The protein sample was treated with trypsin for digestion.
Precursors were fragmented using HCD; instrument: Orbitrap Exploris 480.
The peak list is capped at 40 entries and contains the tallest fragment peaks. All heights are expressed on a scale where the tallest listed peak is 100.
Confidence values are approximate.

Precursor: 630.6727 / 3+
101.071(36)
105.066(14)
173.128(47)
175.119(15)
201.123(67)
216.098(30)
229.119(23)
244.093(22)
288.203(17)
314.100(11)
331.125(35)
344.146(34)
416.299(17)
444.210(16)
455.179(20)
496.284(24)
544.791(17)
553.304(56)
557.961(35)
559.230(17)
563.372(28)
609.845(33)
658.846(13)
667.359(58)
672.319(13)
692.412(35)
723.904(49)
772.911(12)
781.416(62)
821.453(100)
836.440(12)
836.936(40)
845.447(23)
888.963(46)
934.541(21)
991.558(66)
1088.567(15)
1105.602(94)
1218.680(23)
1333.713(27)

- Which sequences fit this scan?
  LSQDLDINGIEEFKLR [0.99]

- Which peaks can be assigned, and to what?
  {"Q immonium": 101.071, "a2": 173.128, "y1": 175.119, "b2": 201.123, "int(SQ)": 216.098, "int(DL)": 229.119, "int(QD)": 244.093, "y2": 288.203, "int(SQD)": 331.125, "int(DLD)": 344.146, "y3": 416.299, "b4": 444.210, "y8++": 496.284, "y9-NH3++": 544.791, "y9++": 553.304, "y4": 563.372, "y10++": 609.845, "y11-NH3++": 658.846, "y11++": 667.359, "b6": 672.319, "y5": 692.412, "y12++": 723.904, "y13-NH3++": 772.911, "y13++": 781.416, "y6": 821.453, "y14-H2O++": 836.440, "y14-NH3++": 836.936, "y14++": 845.447, "y15++": 888.963, "y7": 934.541, "y8": 991.558, "y9-NH3": 1088.567, "y9": 1105.602, "y10": 1218.680, "y11": 1333.713}

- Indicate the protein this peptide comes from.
  TonB-dependent receptor plug (Celly_2141, F0REY7, Cellulophaga lytica), residues 631 to 646.

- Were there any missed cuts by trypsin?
  It contains 1, located after K14.